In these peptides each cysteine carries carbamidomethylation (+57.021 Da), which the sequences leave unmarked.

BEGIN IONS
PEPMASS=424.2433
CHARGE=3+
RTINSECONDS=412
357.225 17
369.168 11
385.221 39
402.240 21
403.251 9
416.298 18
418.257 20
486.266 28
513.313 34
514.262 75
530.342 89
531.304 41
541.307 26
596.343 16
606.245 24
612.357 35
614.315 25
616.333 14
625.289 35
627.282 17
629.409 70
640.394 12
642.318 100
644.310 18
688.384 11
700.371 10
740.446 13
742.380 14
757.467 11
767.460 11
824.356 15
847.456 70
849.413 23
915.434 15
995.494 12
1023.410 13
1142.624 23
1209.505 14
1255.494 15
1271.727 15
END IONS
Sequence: RVEEQVNLRK (near certain, 99%)
Elemental formula: C53H95N19O17
Monoisotopic mass: 1269.7153 Da
Precursor mass error: -5.7 ppm
Matched intensity: 49%
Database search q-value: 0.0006
Protein's organism: Mus musculus
Neutral mass: 1269.708 Da
Stretches of unproven order: R1-E3, L8-K10
Fragment assignments:
416.298	y3+
530.342	y4+
629.409	y5+
757.467	y6+
385.221	b3+
514.262	b4+
642.318	b5+
513.313	y4-NH3+
740.446	y6-NH3+
625.289	b5-NH3+
357.225	a3+
486.266	a4+

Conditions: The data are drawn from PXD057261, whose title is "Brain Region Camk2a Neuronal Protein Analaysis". The sample was prepared from Mus musculus. Camk2a+ excitatory neurons in mice were labelled in vivo with a cell-type-specific BONCAT tool (mutant PheRS expressed under Camk2a-Cre), brain regions were dissected, and labelled nascent proteins were enriched and analysed by LC-MS. These runs compare cortex from a BONCAT transgenic mouse with a wild-type background control to identify labelled neuronal proteins. Conditions of this sample: extract: BONCAT-labelled protein enrichment (DBCO beads). Enzyme used for proteolysis: trypsin. Mass spectrometer: timsTOF Pro.